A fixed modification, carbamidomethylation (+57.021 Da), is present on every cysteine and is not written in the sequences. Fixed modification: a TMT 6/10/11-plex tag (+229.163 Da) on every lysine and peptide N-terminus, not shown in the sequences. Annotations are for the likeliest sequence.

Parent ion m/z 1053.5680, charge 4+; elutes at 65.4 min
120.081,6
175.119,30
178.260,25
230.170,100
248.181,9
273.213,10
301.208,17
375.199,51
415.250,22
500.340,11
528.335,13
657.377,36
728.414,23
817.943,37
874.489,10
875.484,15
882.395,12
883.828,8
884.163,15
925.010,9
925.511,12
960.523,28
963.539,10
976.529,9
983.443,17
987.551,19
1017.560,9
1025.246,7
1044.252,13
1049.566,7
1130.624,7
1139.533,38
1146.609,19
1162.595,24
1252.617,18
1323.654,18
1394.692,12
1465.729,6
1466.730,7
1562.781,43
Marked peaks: tag ion (230.170); y3 (375.199); y16 (1562.781); y11 (1139.533); b11^2 (817.943); b4 (657.377); y1 (175.119); y17^2 (960.523); b9 (1162.595); b5 (728.414); b2 (415.250); b17^2 (1146.609); y12 (1252.617); y13 (1323.654); y9 (983.443); b1 (301.208); b6 (875.484); b18^3 13C (884.163); b3 (528.335); b13^2 13C (925.511); y14 (1394.692); y8 (882.395); a3 (500.340); b21^3 (963.539); a1 (273.213); b12^2 (874.489); b7 (976.529); b13^2 (925.010); b18^3 (883.828); y15 13C (1466.730); y15 (1465.729); immonium F (120.081)
Peptide call: ANLEAFTADKDITITNDKPAAAIGVTGSFTDAER
Match probability: 99%
PTMs: only the fixed ones | Precursor error: +1.5 ppm | Neutral mass: 4210.243 Da | Residues the ladder does not order: A8-D9, K10-D11, I14-D17, G24-V25, G27-D31, A32-E33

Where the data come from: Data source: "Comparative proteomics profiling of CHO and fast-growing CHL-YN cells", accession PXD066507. Species of origin: Cricetulus griseus. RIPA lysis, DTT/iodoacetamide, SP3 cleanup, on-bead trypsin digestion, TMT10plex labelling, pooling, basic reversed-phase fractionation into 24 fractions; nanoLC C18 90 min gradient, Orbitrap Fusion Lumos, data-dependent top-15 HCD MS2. Sample details: tmt channels: CHO-K1-IgG cells, CHL-YN-IgG cells, lung tissue (triplicates); fraction: 12. The enzyme used for digestion was trypsin. Instrument: Orbitrap Fusion Lumos (fragmentation by HCD).